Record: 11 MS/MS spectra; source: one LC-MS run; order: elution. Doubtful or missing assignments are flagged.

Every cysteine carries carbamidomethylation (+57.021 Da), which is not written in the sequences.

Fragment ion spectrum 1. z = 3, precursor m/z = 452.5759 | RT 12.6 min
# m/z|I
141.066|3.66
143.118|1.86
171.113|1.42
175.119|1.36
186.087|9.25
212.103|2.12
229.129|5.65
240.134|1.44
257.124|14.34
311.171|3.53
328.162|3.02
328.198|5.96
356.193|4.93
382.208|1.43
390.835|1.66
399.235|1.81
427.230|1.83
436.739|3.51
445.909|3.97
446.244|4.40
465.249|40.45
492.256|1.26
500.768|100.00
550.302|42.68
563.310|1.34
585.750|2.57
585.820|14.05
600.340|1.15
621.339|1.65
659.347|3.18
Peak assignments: 175.119 = y1 | 659.347 = y7 | 436.739 = y9^2 | 465.249 = y10^2 | 500.768 = y11^2 | 550.302 = y12^2 | 585.820 = y13^2 | 621.339 = y14^2 | 186.087 = b3 | 257.124 = b4 | 356.193 = b5 | 427.230 = b6 | 229.129 = y2-NH3 | 492.256 = y11-NH3^2 | 328.198 = a5 | 399.235 = a6 | 143.118 = AV-CO internal | 171.113 = AV internal
Suggested sequence: GGAAVAGGRPTGASAR (0.99)
Monoisotopic mass: 1354.7066 Da
Mass error: -0.5 ppm
Stretches of unproven order: G8-R9, P10-A15

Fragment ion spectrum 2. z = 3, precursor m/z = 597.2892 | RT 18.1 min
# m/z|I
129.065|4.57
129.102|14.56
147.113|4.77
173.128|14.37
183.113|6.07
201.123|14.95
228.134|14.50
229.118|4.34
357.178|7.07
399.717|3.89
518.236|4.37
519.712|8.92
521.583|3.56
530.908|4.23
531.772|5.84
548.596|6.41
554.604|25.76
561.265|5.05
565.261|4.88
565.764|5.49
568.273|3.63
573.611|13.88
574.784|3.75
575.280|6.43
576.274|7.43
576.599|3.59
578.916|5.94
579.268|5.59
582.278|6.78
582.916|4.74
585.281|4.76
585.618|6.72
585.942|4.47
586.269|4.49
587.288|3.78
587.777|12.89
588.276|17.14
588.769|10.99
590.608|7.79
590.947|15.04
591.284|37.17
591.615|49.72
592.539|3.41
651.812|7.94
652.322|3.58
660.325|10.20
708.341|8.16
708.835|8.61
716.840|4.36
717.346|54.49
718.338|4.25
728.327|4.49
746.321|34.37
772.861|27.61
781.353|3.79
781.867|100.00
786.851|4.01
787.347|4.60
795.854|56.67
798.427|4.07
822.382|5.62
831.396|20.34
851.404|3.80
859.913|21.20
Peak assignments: 147.113 = y1 | 798.427 = y7 | 399.717 = y7^2 | 531.772 = y9^2 | 660.325 = y11^2 | 717.346 = y12^2 | 781.867 = y13^2 | 521.583 = y13^3 | 831.396 = y14^2 | 554.604 = y14^3 | 859.913 = y15^2 | 573.611 = y15^3 | 129.065 = b2 | 228.134 = b3 | 357.178 = b4 | 728.327 = b7 | 822.382 = b15^2 | 129.102 = y1-H2O | 587.288 = y10-H2O^2 | 587.777 = y10-NH3^2 | 651.812 = y11-NH3^2 | 708.341 = y12-H2O^2 | 708.835 = y12-NH3^2 | 772.861 = y13-H2O^2 | 851.404 = y15-NH3^2 | 591.284 = precursor-H2O^3 | 591.615 = precursor-NH3^3 | 201.123 = VE-CO internal | 229.118 = VE internal | 588.276 = y10-NH3^2 iso1
Suggested sequence: AGVENQEYTGPTKMHK (0.99)
Monoisotopic mass: 1788.8465 Da
Mass error: -0.4 ppm
Stretches of unproven order: Q6-E7, Y8-T9, G10-H15

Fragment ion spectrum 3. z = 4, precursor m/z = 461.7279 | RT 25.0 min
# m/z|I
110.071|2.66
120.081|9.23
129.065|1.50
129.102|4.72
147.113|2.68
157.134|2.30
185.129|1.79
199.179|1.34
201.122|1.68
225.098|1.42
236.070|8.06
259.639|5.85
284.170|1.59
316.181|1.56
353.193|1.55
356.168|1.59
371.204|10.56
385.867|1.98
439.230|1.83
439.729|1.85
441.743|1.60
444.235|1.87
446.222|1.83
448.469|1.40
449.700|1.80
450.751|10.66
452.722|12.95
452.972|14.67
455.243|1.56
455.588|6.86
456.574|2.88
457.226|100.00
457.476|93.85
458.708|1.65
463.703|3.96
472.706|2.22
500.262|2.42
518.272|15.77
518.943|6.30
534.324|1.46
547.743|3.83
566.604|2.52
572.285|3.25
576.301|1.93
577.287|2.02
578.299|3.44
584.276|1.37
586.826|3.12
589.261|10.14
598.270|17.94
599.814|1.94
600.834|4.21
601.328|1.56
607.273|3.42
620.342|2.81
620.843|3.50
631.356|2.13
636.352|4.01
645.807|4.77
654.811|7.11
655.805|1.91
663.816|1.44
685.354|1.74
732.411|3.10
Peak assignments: 147.113 = y1 | 284.170 = y2 | 371.204 = y3 | 518.272 = y4 | 259.639 = y4^2 | 631.356 = y5 | 316.181 = y5^2 | 732.411 = y6 | 450.751 = y8^2 | 576.301 = y10^2 | 685.354 = y12^2 | 518.943 = y14^3 | 572.285 = y15^3 | 472.706 = b8^2 | 607.273 = b11^2 | 663.816 = b12^2 | 566.604 = b15^3 | 129.102 = y1-H2O | 353.193 = y3-H2O | 500.262 = y4-H2O | 441.743 = y8-H2O^2 | 463.703 = b8-H2O^2 | 547.743 = b10-H2O^2 | 598.270 = b11-H2O^2 | 654.811 = b12-H2O^2 | 457.226 = precursor-H2O^4 | 457.476 = precursor-NH3^4 | 225.098 = SH internal | 110.071 = imm(H) | 120.081 = imm(F)
Suggested sequence: ECGKAFNHPATLFSHK (0.99)
Monoisotopic mass: 1842.8835 Da
Mass error: -0.6 ppm
Stretches of unproven order: G3-K4, A5-F6, N7-H8, P9-A10

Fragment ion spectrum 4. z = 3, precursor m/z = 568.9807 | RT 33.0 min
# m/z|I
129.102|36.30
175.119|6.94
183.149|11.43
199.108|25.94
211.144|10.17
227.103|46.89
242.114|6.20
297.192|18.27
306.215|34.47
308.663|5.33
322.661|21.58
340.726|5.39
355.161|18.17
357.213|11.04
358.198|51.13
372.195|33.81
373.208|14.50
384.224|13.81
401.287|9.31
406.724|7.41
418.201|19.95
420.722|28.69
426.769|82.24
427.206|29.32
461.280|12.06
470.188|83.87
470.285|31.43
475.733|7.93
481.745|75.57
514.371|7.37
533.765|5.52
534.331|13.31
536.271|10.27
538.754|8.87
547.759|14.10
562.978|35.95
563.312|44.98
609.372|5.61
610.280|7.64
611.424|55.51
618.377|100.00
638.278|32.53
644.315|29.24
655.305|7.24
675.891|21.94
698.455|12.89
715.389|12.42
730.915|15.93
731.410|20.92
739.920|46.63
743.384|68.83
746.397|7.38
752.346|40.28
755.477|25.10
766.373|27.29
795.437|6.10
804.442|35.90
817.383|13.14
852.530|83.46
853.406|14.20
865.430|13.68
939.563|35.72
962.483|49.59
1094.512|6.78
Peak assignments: 175.119 = y1 | 401.287 = y3 | 514.371 = y4 | 611.424 = y5 | 306.215 = y5^2 | 698.455 = y6 | 755.477 = y7 | 852.530 = y8 | 426.769 = y8^2 | 939.563 = y9 | 470.285 = y9^2 | 534.331 = y10^2 | 618.377 = y12^2 | 675.891 = y13^2 | 739.920 = y14^2 | 804.442 = y15^2 | 227.103 = b2 | 355.161 = b3 | 470.188 = b4 | 638.278 = b6 | 766.373 = b7 | 853.406 = b8 | 427.206 = b8^2 | 475.733 = b9^2 | 1094.512 = b11 | 547.759 = b11^2 | 340.726 = y6-H2O^2 | 461.280 = y9-H2O^2 | 609.372 = y12-H2O^2 | 730.915 = y14-H2O^2 | 731.410 = y14-NH3^2 | 795.437 = y15-H2O^2 | 418.201 = b8-H2O^2 | 538.754 = b11-H2O^2 | 644.315 = b13-NH3^2 | 199.108 = a2 | 610.280 = a6 | 562.978 = precursor-H2O^3 | 183.149 = PL-CO internal | 211.144 = PL internal | 242.114 = SPG internal | 297.192 = PAK internal | 384.224 = PAKS internal | 563.312 = precursor-H2O^3 iso1
Suggested sequence: PEQDPAKSPGSPLLLR (0.99)
Monoisotopic mass: 1703.9206 Da
Mass error: -0.2 ppm
Stretches of unproven order: P5-A6

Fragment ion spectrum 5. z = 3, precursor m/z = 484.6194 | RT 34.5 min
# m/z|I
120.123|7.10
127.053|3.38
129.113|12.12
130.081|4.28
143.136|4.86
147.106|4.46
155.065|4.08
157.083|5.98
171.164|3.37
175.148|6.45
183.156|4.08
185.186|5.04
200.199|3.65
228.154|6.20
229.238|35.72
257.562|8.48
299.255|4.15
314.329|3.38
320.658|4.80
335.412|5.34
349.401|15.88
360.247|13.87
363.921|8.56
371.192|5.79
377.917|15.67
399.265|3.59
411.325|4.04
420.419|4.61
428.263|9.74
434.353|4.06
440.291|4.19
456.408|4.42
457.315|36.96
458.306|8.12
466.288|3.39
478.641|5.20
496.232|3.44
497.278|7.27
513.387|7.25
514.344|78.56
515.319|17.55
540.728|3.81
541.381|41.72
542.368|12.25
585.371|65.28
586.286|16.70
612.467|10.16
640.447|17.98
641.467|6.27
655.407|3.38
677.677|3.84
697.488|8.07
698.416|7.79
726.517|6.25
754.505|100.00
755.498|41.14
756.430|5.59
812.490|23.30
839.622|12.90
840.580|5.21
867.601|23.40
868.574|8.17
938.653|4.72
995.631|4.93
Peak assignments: 428.263 = b4 | 129.113 = a1
Suggested sequence: RASLLVGGLAGPGGAR (0.60)

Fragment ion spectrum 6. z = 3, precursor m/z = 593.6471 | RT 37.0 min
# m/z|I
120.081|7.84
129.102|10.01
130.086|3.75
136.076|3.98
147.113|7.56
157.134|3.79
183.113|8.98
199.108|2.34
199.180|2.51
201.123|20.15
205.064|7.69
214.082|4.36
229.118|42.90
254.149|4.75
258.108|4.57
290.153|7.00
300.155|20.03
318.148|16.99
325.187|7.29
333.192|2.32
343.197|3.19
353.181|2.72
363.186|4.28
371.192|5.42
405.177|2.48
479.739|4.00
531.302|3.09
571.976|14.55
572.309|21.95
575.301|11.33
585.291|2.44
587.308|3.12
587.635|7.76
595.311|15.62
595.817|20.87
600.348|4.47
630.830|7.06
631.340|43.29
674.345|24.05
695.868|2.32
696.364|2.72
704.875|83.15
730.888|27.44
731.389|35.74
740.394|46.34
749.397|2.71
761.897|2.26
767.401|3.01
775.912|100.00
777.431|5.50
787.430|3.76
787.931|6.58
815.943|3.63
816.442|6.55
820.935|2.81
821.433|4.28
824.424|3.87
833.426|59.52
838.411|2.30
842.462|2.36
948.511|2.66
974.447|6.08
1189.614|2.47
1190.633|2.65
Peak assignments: 147.113 = y1 | 363.186 = y3 | 948.511 = y8 | 531.302 = y9^2 | 1190.633 = y10 | 595.817 = y10^2 | 631.340 = y11^2 | 704.875 = y12^2 | 740.394 = y13^2 | 775.912 = y14^2 | 833.426 = y15^2 | 229.118 = b2 | 300.155 = b3 | 371.192 = b4 | 129.102 = y1-H2O | 130.086 = y1-NH3 | 587.308 = y10-NH3^2 | 695.868 = y12-H2O^2 | 696.364 = y12-NH3^2 | 731.389 = y13-H2O^2 | 767.401 = y14-NH3^2 | 824.424 = y15-H2O^2 | 353.181 = b4-H2O | 201.123 = a2 | 343.197 = a4 | 258.108 = DAA internal | 405.177 = DAAF internal | 120.081 = imm(F)
Suggested sequence: LDAAFAEIQRTSLSEK (0.99)
Monoisotopic mass: 1777.9210 Da
Mass error: -0.9 ppm
Stretches of unproven order: Q9-L13, S14-E15

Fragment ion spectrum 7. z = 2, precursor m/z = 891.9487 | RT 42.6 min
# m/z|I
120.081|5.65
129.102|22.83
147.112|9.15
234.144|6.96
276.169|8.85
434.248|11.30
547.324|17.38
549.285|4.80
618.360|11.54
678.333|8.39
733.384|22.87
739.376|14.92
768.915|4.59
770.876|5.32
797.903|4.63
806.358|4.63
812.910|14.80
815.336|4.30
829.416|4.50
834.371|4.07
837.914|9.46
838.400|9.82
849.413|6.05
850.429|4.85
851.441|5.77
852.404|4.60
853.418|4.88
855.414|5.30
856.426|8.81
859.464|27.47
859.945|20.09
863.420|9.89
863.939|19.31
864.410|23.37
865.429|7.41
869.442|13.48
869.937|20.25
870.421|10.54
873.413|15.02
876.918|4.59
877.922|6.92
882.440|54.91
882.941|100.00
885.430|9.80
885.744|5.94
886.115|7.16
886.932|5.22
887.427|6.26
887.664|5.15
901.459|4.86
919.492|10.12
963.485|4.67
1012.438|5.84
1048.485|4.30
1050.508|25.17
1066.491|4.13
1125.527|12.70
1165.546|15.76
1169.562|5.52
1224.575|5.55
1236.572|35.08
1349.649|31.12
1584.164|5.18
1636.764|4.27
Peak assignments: 147.112 = y1 | 234.144 = y2 | 549.285 = y5 | 678.333 = y6 | 864.410 = y7 | 963.485 = y8 | 1050.508 = y9 | 1165.546 = y10 | 1236.572 = y11 | 739.376 = y13^2 | 812.910 = y14^2 | 856.426 = y15^2 | 434.248 = b4 | 547.324 = b5 | 618.360 = b6 | 733.384 = b7 | 919.492 = b9 | 1349.649 = b12 | 1636.764 = b15 | 129.102 = y1-H2O | 882.941 = precursor-H2O^2 | 276.169 = FK internal | 120.081 = imm(F)
Suggested sequence: ASFKLADSVWEDSLSK (0.99)
Monoisotopic mass: 1781.8836 Da
Mass error: -0.4 ppm
Stretches of unproven order: S13-L14

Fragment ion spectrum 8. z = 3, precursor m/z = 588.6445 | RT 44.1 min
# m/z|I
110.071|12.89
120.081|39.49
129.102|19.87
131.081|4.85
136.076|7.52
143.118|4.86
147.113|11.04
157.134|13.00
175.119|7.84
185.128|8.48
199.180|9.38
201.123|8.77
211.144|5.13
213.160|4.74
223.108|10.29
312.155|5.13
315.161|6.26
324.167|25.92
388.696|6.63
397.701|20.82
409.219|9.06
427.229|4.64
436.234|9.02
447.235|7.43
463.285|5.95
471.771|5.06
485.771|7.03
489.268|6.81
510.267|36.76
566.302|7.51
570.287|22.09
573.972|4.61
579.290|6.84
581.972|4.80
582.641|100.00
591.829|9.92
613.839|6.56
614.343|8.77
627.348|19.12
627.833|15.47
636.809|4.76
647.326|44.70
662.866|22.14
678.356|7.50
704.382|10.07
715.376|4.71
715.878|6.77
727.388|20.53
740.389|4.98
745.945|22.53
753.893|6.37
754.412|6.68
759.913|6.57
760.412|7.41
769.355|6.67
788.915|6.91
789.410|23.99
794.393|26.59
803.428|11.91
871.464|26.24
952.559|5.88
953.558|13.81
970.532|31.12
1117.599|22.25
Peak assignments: 175.119 = y1 | 409.219 = y3 | 510.267 = y4 | 647.326 = y5 | 324.167 = y5^2 | 794.393 = y6 | 397.701 = y6^2 | 447.235 = y7^2 | 753.893 = y13^2 | 803.428 = y14^2 | 871.464 = b9 | 436.234 = b9^2 | 970.532 = b10 | 485.771 = b10^2 | 1117.599 = b11 | 627.833 = b12^2 | 678.356 = b13^2 | 315.161 = y5-H2O^2 | 388.696 = y6-H2O^2 | 427.229 = b9-H2O^2 | 131.081 = a2 | 582.641 = precursor-H2O^3 | 201.123 = LS internal | 110.071 = imm(H) | 120.081 = imm(F)
Suggested sequence: SAVERGLSAVFHTFSR (0.99)
Monoisotopic mass: 1762.9115 Da
Mass error: +0.1 ppm
Stretches of unproven order: S1-A2, E4-A9, F14-S15

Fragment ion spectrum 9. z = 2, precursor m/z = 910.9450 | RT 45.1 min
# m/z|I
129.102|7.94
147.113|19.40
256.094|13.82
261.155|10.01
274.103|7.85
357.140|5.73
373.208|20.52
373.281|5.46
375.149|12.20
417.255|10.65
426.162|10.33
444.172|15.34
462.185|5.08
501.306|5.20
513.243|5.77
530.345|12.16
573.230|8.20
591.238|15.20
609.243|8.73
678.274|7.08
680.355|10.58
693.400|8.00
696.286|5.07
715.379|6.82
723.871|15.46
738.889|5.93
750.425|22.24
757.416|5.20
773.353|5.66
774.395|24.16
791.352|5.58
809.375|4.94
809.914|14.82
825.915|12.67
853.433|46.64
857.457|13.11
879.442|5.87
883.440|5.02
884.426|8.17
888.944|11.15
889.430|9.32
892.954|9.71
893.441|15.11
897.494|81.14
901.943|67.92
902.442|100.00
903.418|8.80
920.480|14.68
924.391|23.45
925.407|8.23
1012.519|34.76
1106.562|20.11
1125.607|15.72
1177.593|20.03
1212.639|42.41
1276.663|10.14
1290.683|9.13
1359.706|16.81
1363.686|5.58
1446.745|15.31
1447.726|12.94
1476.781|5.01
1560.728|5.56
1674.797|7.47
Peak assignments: 147.113 = y1 | 261.155 = y2 | 417.255 = y3 | 530.345 = y4 | 693.400 = y5 | 750.425 = y6 | 897.494 = y7 | 1012.519 = y8 | 1125.607 = y9 | 1212.639 = y10 | 1359.706 = y11 | 680.355 = y11^2 | 1446.745 = y12 | 723.871 = y12^2 | 774.395 = y13^2 | 809.914 = y14^2 | 853.433 = y15^2 | 274.103 = b3 | 375.149 = b4 | 462.185 = b5 | 609.243 = b6 | 696.286 = b7 | 809.375 = b8 | 924.391 = b9 | 1560.728 = b14 | 1674.797 = b15 | 129.102 = y1-H2O | 256.094 = b3-H2O | 357.140 = b4-H2O | 444.172 = b5-H2O | 591.238 = b6-H2O | 678.274 = b7-H2O | 791.352 = b8-H2O | 901.943 = precursor-H2O^2 | 902.442 = precursor-NH3^2
Suggested sequence: DSATSFSLDFGYLRNK (0.99)
Monoisotopic mass: 1819.8741 Da
Mass error: +0.8 ppm
Stretches of unproven order: none

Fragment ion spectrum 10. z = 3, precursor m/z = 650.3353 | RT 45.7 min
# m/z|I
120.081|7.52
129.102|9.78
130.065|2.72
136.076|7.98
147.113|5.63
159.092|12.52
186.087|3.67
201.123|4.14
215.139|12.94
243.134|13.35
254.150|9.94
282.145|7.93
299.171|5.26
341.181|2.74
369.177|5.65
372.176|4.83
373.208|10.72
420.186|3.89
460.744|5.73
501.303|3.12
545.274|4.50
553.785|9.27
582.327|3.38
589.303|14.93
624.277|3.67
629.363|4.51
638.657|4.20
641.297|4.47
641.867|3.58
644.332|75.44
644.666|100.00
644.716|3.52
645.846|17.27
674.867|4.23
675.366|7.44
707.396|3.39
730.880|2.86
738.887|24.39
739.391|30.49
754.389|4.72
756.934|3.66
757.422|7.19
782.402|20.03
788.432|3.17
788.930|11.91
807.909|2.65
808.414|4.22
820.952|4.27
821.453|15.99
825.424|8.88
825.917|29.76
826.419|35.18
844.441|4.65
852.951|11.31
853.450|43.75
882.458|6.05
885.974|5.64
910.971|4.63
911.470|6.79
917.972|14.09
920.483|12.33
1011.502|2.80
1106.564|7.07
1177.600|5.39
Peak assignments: 147.113 = y1 | 373.208 = y3 | 501.303 = y4 | 629.363 = y5 | 757.422 = y6 | 920.483 = y7 | 460.744 = y7^2 | 1106.564 = y8 | 553.785 = y8^2 | 1177.600 = y9 | 589.303 = y9^2 | 645.846 = y10^2 | 738.887 = y11^2 | 782.402 = y12^2 | 825.917 = y13^2 | 882.458 = y14^2 | 910.971 = y15^2 | 186.087 = b2 | 299.171 = b3 | 129.102 = y1-H2O | 545.274 = y8-NH3^2 | 282.145 = b3-NH3 | 369.177 = b4-NH3 | 754.389 = b7-H2O | 825.424 = b8-H2O | 1011.502 = b9-H2O | 644.332 = precursor-H2O^3 | 644.666 = precursor-NH3^3 | 201.123 = IS internal | 420.186 = YQQ internal | 136.076 = imm(Y) | 159.092 = imm(W) | 739.391 = y11^2 iso1 | 826.419 = y13^2 iso1 | 911.470 = y15^2 iso1
Suggested sequence: QGISSWLAWYQQKPEK (0.99)
Monoisotopic mass: 1947.9843 Da
Mass error: -0.1 ppm
Stretches of unproven order: P14-E15

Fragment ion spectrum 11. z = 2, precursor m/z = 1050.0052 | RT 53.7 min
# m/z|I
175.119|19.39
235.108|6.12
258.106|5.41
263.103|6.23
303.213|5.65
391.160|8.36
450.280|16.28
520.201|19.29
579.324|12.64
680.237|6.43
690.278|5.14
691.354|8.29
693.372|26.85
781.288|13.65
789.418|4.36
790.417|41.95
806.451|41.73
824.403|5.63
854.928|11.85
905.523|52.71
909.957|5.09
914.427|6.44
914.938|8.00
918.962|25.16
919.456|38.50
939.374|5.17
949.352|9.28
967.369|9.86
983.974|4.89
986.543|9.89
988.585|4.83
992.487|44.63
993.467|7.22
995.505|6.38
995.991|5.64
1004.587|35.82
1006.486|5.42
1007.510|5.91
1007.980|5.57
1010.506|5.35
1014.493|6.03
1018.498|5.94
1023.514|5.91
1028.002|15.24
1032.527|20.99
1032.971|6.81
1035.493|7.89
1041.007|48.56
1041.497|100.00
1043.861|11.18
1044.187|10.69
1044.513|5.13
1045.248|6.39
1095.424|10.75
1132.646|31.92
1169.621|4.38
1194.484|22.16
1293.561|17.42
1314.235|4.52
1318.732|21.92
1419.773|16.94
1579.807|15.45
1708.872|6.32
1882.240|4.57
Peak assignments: 175.119 = y1 | 303.213 = y2 | 450.280 = y3 | 579.324 = y4 | 693.372 = y5 | 806.451 = y6 | 905.523 = y7 | 1004.587 = y8 | 1132.646 = y9 | 1318.732 = y10 | 1419.773 = y11 | 1579.807 = y12 | 790.417 = y12^2 | 1708.872 = y13 | 854.928 = y13^2 | 918.962 = y14^2 | 992.487 = y15^2 | 263.103 = b2 | 391.160 = b3 | 520.201 = b4 | 680.237 = b5 | 781.288 = b6 | 967.369 = b7 | 1095.424 = b8 | 1194.484 = b9 | 1293.561 = b10 | 789.418 = y6-NH3 | 909.957 = y14-H2O^2 | 983.974 = y15-NH3^2 | 949.352 = b7-H2O | 235.108 = a2 | 939.374 = a7 | 1041.007 = precursor-H2O^2 | 1041.497 = precursor-NH3^2 | 258.106 = QE internal | 919.456 = y14^2 iso1
Suggested sequence: DFQECTWQVVLNEFKR (0.99)
Monoisotopic mass: 2097.9942 Da
Mass error: +0.8 ppm
Stretches of unproven order: none

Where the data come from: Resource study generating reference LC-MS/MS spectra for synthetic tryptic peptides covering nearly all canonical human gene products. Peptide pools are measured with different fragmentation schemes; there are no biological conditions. Spectra were acquired by HCD fragmentation. Material: synthetic peptides.